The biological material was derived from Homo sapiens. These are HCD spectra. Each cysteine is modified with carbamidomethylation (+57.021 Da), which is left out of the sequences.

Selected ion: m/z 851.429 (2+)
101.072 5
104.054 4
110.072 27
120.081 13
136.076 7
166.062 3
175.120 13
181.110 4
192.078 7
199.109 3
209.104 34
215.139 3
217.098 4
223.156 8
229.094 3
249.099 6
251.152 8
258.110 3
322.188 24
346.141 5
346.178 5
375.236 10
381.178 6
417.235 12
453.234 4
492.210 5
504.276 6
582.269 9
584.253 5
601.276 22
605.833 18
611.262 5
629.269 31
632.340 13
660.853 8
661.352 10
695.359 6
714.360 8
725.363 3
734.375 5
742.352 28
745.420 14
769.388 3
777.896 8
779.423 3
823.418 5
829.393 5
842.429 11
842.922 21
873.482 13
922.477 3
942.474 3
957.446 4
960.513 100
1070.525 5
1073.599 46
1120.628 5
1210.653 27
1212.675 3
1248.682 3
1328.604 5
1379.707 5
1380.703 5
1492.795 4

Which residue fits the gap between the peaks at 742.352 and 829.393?
Gap 87.041: serine (S), residue mass 87.032.

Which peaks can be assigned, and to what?
y1+ +R	175.120
y3+ +SI	375.236
y4+ +E	504.276
y5+ +Q	632.340
y6+ +L	745.420
y7+ +Q	873.482
y8+ +S	960.513
y9+ +I	1073.599
y10+ +H	1210.653
y10++	605.833
y12++ +EQ	734.375
y13++ +S	777.896
b4+	492.210
b5+ +H	629.269
b6+ +I	742.352
b7+ +S	829.393
b8+ +Q	957.446
b9+ +L	1070.525
y11-H2O++	660.853
y11-NH3++	661.352
y13-NH3++	769.388
b2-H2O+	217.098
b3-H2O+	346.141
b5-H2O+	611.262
a5+	601.276
a6+	714.360
p-H2O++	842.429
p-NH3++	842.922
int(HI-CO)	223.156
int(HI)	251.152
int(EQ)	258.110
Q immonium	101.072
H immonium	110.072
F immonium	120.081

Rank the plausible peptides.
FSEQHISQLQESIR, almost certain, 99%